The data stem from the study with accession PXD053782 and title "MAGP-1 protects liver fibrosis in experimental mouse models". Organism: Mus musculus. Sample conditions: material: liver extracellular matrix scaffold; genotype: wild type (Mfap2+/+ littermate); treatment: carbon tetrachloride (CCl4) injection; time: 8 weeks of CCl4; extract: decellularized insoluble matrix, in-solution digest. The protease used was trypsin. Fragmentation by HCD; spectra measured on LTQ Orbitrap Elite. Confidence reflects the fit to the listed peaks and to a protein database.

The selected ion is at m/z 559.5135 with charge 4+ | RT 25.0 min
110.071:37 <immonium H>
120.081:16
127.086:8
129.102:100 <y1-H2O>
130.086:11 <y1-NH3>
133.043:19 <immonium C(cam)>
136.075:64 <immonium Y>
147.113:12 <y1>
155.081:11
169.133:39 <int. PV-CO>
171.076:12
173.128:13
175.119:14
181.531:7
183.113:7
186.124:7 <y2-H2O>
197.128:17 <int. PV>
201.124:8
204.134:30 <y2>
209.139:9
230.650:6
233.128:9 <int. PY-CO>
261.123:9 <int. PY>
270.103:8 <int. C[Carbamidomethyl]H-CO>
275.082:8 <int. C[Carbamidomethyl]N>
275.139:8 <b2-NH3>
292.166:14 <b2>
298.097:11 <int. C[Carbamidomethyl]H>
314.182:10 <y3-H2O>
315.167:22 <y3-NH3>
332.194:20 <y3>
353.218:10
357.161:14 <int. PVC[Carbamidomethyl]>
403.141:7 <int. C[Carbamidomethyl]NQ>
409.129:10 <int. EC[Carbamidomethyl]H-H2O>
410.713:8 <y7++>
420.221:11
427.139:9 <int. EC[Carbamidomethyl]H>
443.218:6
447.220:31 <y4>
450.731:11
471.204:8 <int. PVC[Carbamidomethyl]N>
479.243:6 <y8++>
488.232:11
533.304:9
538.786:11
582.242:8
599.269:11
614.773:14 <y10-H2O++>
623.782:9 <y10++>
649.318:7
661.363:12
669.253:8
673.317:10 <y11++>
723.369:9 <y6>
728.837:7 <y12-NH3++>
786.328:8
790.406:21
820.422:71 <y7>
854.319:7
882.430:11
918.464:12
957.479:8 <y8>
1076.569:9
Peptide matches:
  YKPVC[Carbamidomethyl]NQVEC[Carbamidomethyl]HPYLN[Deamidated]QGK (98%)
Mods: carbamidomethylation on C5, carbamidomethylation on C10 and deamidation on N15 | Calculated mass: 2234.0249 Da | Cleavages seen: 10 of 17 | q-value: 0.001 | Protein match: Estradiol 17 beta-dehydrogenase 5 (Akr1c6, P70694) | Residues: 184-201 | Protein's organism: Mus musculus | Observed mass: 2234.025 Da